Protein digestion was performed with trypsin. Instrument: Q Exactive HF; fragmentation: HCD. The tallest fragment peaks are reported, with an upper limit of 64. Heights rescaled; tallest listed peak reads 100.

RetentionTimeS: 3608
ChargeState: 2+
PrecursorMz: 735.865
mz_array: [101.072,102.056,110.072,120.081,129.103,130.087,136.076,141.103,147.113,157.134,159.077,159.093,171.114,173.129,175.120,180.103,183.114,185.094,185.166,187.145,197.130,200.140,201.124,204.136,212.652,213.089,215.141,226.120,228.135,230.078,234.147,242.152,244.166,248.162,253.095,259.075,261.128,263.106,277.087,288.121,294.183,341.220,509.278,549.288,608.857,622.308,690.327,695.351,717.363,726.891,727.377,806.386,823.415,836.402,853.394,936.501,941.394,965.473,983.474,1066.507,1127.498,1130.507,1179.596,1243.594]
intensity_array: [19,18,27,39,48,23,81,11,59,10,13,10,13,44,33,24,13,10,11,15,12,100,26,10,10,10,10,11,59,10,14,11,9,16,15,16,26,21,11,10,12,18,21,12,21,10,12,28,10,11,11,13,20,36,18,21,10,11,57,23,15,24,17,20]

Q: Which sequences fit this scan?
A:
  NILM(ox)FTGETEATK: 99%

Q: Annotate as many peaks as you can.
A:
mz,ion
200.14,a2
147.11,y1
228.14,b2
983.47,y9
129.10,y1-H2O
120.08,immonium F
836.40,y8
1130.51,y10
130.09,y1-NH3
1066.51,y10-CH4SO
1243.59,y11
341.22,b3
102.06,immonium E
1179.60,y11-CH4SO
248.16,y2
549.29,y5
288.12,internal-TGE